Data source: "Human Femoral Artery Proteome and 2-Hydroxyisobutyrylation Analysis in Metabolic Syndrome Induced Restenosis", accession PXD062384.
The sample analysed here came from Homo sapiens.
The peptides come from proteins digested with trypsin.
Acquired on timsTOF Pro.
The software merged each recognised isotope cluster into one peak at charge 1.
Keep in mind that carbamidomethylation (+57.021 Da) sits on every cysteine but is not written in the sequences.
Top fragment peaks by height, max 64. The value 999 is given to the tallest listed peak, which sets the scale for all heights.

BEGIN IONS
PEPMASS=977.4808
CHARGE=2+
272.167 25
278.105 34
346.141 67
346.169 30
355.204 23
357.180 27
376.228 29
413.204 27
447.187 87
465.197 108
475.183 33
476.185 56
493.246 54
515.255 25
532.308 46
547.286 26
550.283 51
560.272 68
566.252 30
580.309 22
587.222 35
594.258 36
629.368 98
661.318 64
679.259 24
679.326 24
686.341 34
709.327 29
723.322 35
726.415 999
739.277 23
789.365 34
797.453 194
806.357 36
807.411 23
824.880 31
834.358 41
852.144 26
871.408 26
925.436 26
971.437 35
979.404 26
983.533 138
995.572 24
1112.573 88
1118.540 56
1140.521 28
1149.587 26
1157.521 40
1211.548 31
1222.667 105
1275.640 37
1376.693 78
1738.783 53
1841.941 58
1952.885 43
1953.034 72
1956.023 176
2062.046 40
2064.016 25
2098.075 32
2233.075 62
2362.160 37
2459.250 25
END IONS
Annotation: y5 = 532.31; y6 = 629.37; y7 = 726.42; y8 = 797.45; y9 = 983.53; y10 = 1112.57; y11 = 1275.64; y12 = 1376.69; b4 = 465.20; b6 = 679.33; b8 = 971.44; b9 = 1157.52; b3-H2O = 346.14; b4-H2O = 447.19; b5-H2O = 560.27; b6-H2O = 661.32; internal-PPGVTQ = 580.31
Candidates:
1) TFDTITYEWAPPGVTQK (prob. 99%)
Modified residues: none | Formula: C91H132N20O28 | Calculated monoisotopic mass: 1952.9520 Da | Explained intensity: 54% | Bond coverage: 9 of 16 | Protein's organism: Homo sapiens | Measured neutral mass: 1952.947 Da | Termini: one end was not made by the enzyme | Order not fixed by the main ion series: T1-T4, G13-K17